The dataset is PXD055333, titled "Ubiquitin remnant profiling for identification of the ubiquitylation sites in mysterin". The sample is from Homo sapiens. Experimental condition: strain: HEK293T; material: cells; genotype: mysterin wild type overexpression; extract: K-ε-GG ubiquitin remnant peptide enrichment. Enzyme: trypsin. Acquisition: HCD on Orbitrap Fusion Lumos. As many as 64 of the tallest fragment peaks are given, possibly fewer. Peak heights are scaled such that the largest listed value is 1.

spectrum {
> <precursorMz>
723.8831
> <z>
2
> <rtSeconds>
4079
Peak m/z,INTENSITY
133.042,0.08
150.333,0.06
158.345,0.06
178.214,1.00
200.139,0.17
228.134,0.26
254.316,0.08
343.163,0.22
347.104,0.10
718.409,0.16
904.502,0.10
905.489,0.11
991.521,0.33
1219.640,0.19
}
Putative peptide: NLDLSWSELK(+114.04)K
Confidence: 85%
Runners-up: NLDLSWSELKK(+114.04), probability 15%
PTMs: a diglycine remnant of ubiquitin on K10 | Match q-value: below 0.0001 | Protein: Nuclear pore complex protein Nup160 (NUP160, Q12769) | Protein positions: 486-496 | Taxon: Homo sapiens | Precursor neutral mass: 1445.752 Da
Fragment matches (best match): a2+ 200.139 | b2+ 228.134 | b3+ 343.163 | y5+ 718.409 | y6+ 904.502 | y7+ 991.521 | y9+ 1219.640